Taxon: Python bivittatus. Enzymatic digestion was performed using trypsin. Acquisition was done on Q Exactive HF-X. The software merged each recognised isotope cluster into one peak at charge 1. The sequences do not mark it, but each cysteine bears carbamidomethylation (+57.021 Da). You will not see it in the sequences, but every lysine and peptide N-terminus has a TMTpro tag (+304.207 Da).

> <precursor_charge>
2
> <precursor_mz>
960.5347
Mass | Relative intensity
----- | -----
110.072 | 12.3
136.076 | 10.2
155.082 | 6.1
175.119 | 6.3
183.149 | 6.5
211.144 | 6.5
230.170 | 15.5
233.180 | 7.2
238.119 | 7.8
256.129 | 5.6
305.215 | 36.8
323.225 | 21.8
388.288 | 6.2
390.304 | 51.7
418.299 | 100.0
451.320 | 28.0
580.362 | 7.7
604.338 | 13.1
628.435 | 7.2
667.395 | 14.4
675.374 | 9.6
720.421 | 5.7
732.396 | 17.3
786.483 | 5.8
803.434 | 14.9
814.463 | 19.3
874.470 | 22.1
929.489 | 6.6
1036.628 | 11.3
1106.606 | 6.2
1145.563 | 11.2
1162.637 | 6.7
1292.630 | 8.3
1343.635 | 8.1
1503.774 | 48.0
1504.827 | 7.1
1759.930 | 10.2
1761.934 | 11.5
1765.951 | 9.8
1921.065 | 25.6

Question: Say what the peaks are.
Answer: {"451.320": "y1", "580.362": "y2", "667.395": "y3", "814.463": "y4", "929.489": "y5", "1145.563": "y7", "1292.630": "y8", "418.299": "b1", "628.435": "b3", "1106.606": "b7", "390.304": "a1", "183.149": "internal PL-28", "211.144": "internal PL", "305.215": "cleaved tag"}

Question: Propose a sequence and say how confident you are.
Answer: IPLFSEDFSEK
Assignment confidence: very strong

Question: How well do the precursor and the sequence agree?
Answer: The m/z should be 960.5341 in theory, so the error is +0.6 ppm.